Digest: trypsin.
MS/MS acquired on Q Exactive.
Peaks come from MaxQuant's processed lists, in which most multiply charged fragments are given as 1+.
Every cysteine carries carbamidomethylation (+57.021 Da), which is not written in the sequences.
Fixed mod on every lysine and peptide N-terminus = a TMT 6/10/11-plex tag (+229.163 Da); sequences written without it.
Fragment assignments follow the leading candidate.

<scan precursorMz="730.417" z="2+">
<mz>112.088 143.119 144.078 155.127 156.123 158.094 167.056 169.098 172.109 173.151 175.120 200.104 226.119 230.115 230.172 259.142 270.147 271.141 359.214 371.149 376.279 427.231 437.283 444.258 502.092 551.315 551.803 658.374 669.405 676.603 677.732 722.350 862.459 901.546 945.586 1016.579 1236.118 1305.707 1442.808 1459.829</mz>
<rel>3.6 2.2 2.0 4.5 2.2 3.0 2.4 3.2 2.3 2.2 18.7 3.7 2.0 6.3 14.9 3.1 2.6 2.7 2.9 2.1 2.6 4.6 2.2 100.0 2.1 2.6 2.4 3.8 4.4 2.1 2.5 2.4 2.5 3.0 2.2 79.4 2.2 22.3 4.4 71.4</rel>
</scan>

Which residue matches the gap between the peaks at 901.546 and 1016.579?
The interval measures 115.033 and matches aspartate (D), residue mass 115.027.

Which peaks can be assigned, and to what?
175.12 y_1; 444.26 y_4; 551.32 y_8++; 359.21 b_1; 901.55 b_4; 1016.58 b_5; 158.09 y_1-NH3; 259.14 y_2-NH3; 427.23 y_4-NH3; 271.14 y_5-H2O++; 1459.83 parent; 169.10 internal-PA; 270.15 internal-PAT; 658.37 internal-KGQD; 112.09 R-NH3 immonium; 230.17 cleaved tag

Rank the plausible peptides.
EKGQDPATR, highly likely, 90%

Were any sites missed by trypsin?
The number of missed sites is 1: after K2.

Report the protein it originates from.
Ribosomal RNA small subunit methyltransferase H (rsmH, Q0K6L6), residues 203 to 211.

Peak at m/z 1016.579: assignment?
m/z: 1016.579 | Ion: b_5 | Description: the first 5 residues (EKGQD), charge 1+

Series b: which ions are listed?
b1, b4 and b5.